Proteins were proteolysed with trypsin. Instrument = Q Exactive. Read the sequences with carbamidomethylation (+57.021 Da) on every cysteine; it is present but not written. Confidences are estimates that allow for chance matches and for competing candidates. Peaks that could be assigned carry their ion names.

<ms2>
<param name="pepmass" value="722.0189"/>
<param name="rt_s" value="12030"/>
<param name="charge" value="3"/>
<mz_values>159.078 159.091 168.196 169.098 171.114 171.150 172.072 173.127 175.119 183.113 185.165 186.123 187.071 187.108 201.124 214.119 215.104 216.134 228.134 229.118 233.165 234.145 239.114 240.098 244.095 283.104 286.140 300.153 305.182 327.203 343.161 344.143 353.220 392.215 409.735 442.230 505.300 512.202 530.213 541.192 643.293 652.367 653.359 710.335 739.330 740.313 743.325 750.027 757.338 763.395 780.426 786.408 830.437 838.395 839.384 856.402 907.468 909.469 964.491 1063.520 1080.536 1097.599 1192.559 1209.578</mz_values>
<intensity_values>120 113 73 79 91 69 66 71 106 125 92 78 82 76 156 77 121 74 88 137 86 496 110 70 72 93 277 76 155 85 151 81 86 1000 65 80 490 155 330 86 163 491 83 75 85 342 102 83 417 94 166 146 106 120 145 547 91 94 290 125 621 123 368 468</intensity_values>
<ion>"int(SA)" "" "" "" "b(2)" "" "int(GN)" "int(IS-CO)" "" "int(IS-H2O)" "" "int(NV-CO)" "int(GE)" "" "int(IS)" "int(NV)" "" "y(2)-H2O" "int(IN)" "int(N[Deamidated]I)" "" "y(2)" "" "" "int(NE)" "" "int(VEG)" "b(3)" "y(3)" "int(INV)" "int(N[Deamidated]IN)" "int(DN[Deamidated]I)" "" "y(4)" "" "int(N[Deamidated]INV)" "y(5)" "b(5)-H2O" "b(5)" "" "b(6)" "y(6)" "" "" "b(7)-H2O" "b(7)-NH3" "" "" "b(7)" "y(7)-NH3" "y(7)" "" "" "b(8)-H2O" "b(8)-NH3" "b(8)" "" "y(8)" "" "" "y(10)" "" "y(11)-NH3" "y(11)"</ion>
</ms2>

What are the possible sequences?
- LGEDN[Deamidated]INVVEGNEQFISASK [probable]

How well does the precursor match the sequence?
That is an error of +0.8 ppm, since the calculated m/z is 722.0183.

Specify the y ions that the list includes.
y2, y3, y4, y5, y6, y7, y8, y10 and y11.

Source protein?
Serine protease 1 (PRSS1, P00760, Bos taurus), residues 73 to 92.

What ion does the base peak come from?
m/z 392.215 = y(4); the last 4 residues (SASK), charge 1+.